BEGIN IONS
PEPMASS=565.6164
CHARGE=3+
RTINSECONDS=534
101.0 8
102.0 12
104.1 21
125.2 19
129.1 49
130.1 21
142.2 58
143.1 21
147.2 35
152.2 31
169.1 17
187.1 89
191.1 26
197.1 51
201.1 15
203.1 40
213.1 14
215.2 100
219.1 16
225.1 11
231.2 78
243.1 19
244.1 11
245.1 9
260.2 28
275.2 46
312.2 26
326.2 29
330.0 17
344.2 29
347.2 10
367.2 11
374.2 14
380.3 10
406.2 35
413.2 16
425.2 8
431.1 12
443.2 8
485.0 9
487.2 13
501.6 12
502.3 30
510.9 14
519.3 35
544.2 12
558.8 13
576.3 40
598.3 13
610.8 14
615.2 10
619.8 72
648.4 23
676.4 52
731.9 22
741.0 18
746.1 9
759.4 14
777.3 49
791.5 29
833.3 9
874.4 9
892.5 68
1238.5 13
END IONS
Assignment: TISLENC[Carbamidomethyl]GFEGGGLLK - 90%
Molecular formula: C73H119N19O25S
Precursor error: -4.2 ppm
Explained intensity: 30%
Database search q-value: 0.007
Measured neutral mass: 1693.827 Da
Ion assignments:
129.1 → y1-H2O+
147.2 → y1+
187.1 → a2+
197.1 → b2-H2O+
215.2 → b2+
243.1 → y2-NH3+
260.2 → y2+
413.2 → y4-NH3+
487.2 → y5+
519.3 → y10++
544.2 → b5+ or y6+
576.3 → y11++ or b10++
741.0 → y14++

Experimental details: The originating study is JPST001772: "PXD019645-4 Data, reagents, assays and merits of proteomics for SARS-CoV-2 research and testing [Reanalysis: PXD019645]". Peptides were generated by digestion with trypsin. Instrument used: Orbitrap Fusion Lumos. Low-resolution MS/MS; allow 0.5 m/z on fragment masses.